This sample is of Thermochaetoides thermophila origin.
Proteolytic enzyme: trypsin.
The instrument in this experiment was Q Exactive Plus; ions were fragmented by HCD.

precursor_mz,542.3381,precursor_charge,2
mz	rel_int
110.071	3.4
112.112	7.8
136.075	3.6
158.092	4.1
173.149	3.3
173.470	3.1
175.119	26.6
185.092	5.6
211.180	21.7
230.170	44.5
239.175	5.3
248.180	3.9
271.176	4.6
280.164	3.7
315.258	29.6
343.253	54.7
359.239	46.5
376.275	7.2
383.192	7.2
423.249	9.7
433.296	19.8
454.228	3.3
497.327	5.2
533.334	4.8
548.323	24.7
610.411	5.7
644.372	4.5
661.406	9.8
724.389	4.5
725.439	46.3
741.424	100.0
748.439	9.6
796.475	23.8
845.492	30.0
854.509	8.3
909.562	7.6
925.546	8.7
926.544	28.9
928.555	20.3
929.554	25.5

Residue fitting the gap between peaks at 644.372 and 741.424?
Peak-to-peak difference 97.052; matches proline (P), residue mass 97.053.

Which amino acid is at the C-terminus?
R (arginine).

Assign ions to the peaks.
158.092: y1-NH3, 175.119: y1, 230.170: whole tag, 271.176: y2-NH3, 315.258: a1, 343.253: b1, 359.239: y3, 383.192: int(PGLD), 454.228: int(PGLDA), 497.327: b3, 533.334: parent-H2O^2+, 610.411: b4, 644.372: y6, 725.439: b5, 741.424: y7, 796.475: b6, 909.562: b7

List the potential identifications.
(tmt)-LPGLDALR
Estimated confidence: 99%
Other candidates: nothing close

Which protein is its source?
Putative ubiquitin binding protein (CTHT_0004050, G0RZS8, Chaetomium thermophilum), residues 585 to 592.

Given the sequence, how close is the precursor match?
Against the calculated m/z of 542.3398, the error is -3.2 ppm.

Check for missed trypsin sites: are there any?
No missed sites.

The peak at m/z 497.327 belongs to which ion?
mz=497.327; ion=b3; description=the first 3 residues (LPG), charge 1+